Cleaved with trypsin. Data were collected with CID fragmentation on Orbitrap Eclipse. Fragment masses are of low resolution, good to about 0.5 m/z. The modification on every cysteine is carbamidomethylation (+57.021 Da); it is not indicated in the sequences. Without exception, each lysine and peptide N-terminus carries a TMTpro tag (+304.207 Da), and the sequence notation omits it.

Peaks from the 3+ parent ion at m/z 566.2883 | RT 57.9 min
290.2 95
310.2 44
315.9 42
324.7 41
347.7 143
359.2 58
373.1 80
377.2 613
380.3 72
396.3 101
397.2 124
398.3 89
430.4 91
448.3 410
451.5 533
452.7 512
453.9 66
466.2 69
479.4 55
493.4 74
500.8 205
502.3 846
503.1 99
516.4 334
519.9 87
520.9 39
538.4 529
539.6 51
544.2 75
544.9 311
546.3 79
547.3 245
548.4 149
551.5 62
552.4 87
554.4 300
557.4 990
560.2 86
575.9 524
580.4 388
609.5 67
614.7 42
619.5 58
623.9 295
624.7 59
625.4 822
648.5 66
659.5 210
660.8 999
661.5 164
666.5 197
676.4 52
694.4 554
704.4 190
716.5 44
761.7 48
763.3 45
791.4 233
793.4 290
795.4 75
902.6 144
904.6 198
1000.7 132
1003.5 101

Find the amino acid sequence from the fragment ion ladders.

The neutral mass calculated from the precursor m/z 566.2883 and charge 3+ is 1695.843 Da.

The y ladder begins at 19.018 (water plus a proton) and is read from the C-terminus:
y2 290.2: +271.2 = a gap consistent with D + R
y3 377.2: +87.0 = S
y4 448.3: +71.1 = A
y5 547.3: +99.0 = V
y6 694.4: +147.1 = tentatively F, or M(+15.99)
y7 793.4: +99.0 = V
Last y ion to MH+: 903.5 = a stretch that the mass alone does not identify

b ladder, read from the N-terminal end, beginning with a proton (1.007):
b(n) 619.5: +618.5 = a gap consistent with Q + W, after taking off the terminal +304.21
b(n) 676.4: +56.9 = G
b(n) 791.4: +115.0 = D
b(n) 904.6: +113.2 = L/I
b(n) 1003.5: +98.9 = V

Result: [618.5 Da]GDLV[147.1 Da]VAS[271.2 Da], incomplete where a mass is shown. Any L could be I.

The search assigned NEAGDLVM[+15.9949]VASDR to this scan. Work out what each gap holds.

618.5 = [+304.2071]-NEA (calculated 618.330)
147.1 = M[+15.9949] (calculated 147.035)
271.2 = DR (calculated 271.128)
The peptide's calculated mass is 1695.842 Da.

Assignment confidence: very high
Peak identities: 290.2 is y2, 347.7 is y6^2, 359.2 is y3-H2O, 377.2 is y3, 396.3 is b5^2, 397.2 is y7^2, 448.3 is y4, 452.7 is b6^2, 493.4 is b7-H2O^2, 502.3 is b7^2, 547.3 is y5, 619.5 is b3, 625.4 is b9^2, 660.8 is b10^2, 676.4 is b4, 694.4 is y6, 704.4 is b11^2, 791.4 is b5, 793.4 is y7, 904.6 is b6, 1003.5 is b7